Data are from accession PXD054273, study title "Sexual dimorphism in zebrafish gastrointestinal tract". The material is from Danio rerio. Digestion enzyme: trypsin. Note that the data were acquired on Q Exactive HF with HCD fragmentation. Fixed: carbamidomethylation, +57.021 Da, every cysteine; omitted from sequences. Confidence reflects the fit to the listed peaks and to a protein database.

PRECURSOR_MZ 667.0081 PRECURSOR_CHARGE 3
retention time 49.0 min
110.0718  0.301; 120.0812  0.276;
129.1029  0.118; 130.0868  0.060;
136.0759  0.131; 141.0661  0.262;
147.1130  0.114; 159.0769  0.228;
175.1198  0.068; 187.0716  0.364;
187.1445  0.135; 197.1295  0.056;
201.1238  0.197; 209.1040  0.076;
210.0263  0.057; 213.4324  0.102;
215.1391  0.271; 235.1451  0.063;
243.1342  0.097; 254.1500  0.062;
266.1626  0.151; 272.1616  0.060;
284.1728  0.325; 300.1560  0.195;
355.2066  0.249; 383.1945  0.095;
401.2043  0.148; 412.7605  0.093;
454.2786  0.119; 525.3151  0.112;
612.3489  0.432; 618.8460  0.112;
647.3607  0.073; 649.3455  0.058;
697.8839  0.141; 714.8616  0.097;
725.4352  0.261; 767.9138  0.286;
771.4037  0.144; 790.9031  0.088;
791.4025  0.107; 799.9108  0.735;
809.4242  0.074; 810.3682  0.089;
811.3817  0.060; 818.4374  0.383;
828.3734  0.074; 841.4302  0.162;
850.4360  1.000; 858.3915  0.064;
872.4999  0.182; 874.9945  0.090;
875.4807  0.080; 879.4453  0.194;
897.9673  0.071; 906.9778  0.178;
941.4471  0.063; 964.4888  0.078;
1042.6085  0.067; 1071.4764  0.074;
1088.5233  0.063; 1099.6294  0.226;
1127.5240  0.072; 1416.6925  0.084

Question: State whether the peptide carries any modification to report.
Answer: Yes, oxidation on M6.

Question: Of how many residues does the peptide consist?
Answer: The peptide is 20 residues long.

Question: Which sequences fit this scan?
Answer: ADLTGM[Oxidation]TGHGGLFLSAVAHK
How sure: very high, 99%

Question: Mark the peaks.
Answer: y1 = 147.1130; y2 = 284.1728; y3 = 355.2066; y4 = 454.2786; y5 = 525.3151; y6 = 612.3489; y7 = 725.4352; y8 = 872.4999; y10 = 1042.6085; y11 = 1099.6294; y12^2 = 618.8460; y13^2 = 647.3607; y14^2 = 697.8839; y15^2 = 771.4037; y16^2 = 799.9108; y17^2 = 850.4360; y18^2 = 906.9778; y19^2 = 964.4888; b2 = 187.0716; b3 = 300.1560; b4 = 401.2043; b12 = 1127.5240; y1-18 = 129.1029; y1-17 = 130.0868; y2-18 = 266.1626; y16-64^2 = 767.9138; y16-18^2 = 790.9031; y16-17^2 = 791.4025; y17-64^2 = 818.4374; y17-18^2 = 841.4302; y18-18^2 = 897.9673; b4-18 = 383.1945; a2 = 159.0769; a3 = 272.1616; internal-LT-28 = 187.1445; internal-LT-18 = 197.1295; internal-LS = 201.1238; internal-AH = 209.1040; internal-LT = 215.1391; H immonium = 110.0718; F immonium = 120.0812

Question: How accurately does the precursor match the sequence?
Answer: Calculated m/z: 667.0070; error: +1.6 ppm.